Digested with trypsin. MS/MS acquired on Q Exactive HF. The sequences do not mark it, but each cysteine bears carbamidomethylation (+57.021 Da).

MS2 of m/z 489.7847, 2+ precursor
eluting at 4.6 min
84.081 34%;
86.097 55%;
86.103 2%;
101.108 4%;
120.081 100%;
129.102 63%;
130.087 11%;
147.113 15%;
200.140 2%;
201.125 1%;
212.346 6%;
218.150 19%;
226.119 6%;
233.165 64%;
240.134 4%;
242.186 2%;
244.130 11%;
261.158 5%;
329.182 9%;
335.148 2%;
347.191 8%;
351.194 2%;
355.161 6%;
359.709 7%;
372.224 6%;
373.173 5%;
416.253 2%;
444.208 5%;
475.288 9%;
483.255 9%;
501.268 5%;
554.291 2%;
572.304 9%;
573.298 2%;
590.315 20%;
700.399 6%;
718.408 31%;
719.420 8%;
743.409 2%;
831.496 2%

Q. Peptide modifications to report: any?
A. No, there is none to report.

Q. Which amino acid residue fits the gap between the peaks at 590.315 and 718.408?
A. For a gap of 128.093, the match is lysine (K), with residue mass 128.095.

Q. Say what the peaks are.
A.
K-NH3 immonium	84.081
L/I immonium	86.097
K immonium	101.108
F immonium	120.081
y1-H2O	129.102
y1-NH3	130.087
y1	147.113
y2-H2O	200.140
y2-NH3	201.125
y2	218.150
a2	233.165
internal-IK	242.186
b4-NH3(2+)	244.130
b2	261.158
y3-H2O	329.182
y3	347.191
y6-NH3(2+)	351.194
internal-DKE-H2O	355.161
y6(2+)	359.709
b3-NH3	372.224
internal-DKE	373.173
y7(2+)	416.253
internal-DKEA	444.208
y4	475.288
internal-KDKE	501.268
y5-H2O	572.304
y5	590.315
y6-H2O	700.399
y6	718.408
b6-H2O	743.409
y7	831.496

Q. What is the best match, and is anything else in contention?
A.
1) FIKDKEAK (confidence 99%)

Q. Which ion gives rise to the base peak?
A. m/z 120.081, ion F immonium, the immonium ion of phenylalanine.